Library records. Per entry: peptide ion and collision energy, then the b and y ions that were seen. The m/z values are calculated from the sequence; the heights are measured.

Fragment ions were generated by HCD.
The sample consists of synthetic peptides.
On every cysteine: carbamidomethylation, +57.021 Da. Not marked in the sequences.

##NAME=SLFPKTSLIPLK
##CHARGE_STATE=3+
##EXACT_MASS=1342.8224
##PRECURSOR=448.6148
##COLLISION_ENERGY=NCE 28
         mz  norm. int.         Ion
    147.113          14          y1
    179.128           3        y3²⁺
    201.123          27          b2
    235.670           1        y4²⁺
    260.197           6          y2
    337.697           1        b6²⁺
    348.192           2          b3
    357.250          58          y3
    450.300          18        y8²⁺
    470.334           7          y4
    498.826          55        y9²⁺
    572.360         100       y10²⁺
    583.418           3          y5
    628.902           2       y11²⁺
    670.450           7          y6
    674.387           7          b6
    761.419           3          b7
    771.497          22          y7
    874.503           7          b8
    899.592           9          y8
    987.587           1          b9
    996.645           2          y9
END

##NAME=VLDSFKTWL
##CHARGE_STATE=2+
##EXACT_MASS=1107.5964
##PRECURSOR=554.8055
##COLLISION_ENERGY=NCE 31
         mz  norm. int.         Ion
    132.102          54          y1
    213.160          63          b2
    318.181          11          y2
    328.187          12          b3
    419.229           6          y3
    547.324          35          y4
    694.392          18          y5
    781.424          23          y6
    791.430         100          b7
    896.451          65          y7
   1009.535          20          y8
END

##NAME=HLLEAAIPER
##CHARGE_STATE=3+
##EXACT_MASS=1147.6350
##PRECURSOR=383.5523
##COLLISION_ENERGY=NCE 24
         mz  norm. int.         Ion
    175.119          12          y1
    201.111          21        y3²⁺
    247.142           1        b4²⁺
    251.150           7          b2
    257.653           1        y4²⁺
    282.661           1        b5²⁺
    304.162           4          y2
    318.179           1        b6²⁺
    364.234           3          b3
    401.214         100          y3
    493.277           7          b4
    514.298           8          y4
    564.314          20          b5
    585.336           3          y5
    635.351          54          b6
    656.373           1          y6
    748.435           1          b7
END

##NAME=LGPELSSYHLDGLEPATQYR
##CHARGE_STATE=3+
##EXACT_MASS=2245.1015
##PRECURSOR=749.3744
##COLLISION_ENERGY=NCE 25
         mz  norm. int.         Ion
    171.113          15          b2
    175.119           4          y1
    268.166           3          b3
    338.182           4          y2
    368.193          61        y6²⁺
    397.208          17          b4
    432.714           6        y7²⁺
    492.743           6        b9²⁺
    510.292          12          b5
    567.289           6          y4
    597.324           4          b6
    606.798           8       b11²⁺
    635.309           5       b12²⁺
    638.326           7          y5
    691.851          10       b13²⁺
    700.352          14       y12²⁺
    735.378         100          y6
    756.372          28       b14²⁺
    781.884           7       y13²⁺
    825.400          13       y14²⁺
    864.421          18          y7
    868.916          58       y15²⁺
    925.458          37       y16²⁺
    977.505           4          y8
    989.979          19       y17²⁺
   1034.526          10          y9
   1038.505          12       y18²⁺
   1067.016          23       y19²⁺
   1149.553          12         y10
   1262.638           4         y11
   1511.738           6         b14
END

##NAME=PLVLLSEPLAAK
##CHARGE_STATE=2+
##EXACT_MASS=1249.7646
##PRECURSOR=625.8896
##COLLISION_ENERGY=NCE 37
         mz  norm. int.         Ion
    147.113          10          y1
    211.144         100          b2
    218.150           7          y2
    289.187          12          y3
    310.213          38          b3
    423.297          10          b4
    499.324          45          y5
    628.366           4          y6
    715.398          17          y7
    828.483          17          y8
    941.567          15          y9
   1040.635          10         y10
   1153.719           3         y11
END

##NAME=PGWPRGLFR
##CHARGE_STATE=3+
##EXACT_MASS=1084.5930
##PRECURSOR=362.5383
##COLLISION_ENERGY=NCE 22
         mz  norm. int.         Ion
    155.081           3          b2
    175.119           3          y1
    341.161           1          b3
    373.227          11        y6²⁺
    466.267          19        y7²⁺
    492.293           1          y4
    494.777         100        y8²⁺
END

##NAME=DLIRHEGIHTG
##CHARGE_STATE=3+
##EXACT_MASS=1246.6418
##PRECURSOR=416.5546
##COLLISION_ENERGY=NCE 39
         mz  norm. int.         Ion
    177.087         100          y2
    229.118          31          b2
    242.629           2        y5²⁺
    314.146          49          y3
    318.185          10        b5²⁺
    342.202           5          b3
    375.680           4        y7²⁺
    382.706          16        b6²⁺
    411.217          62        b7²⁺
    427.230           4          y4
    467.759           7        b8²⁺
    484.251          11          y5
    498.303          56          b4
    510.273          11        y9²⁺
    536.288          21        b9²⁺
    613.294           4          y6
    635.362          23          b5
    750.353           5          y7
    764.405          11          b6
    821.426          46          b7
    934.510          15          b8
END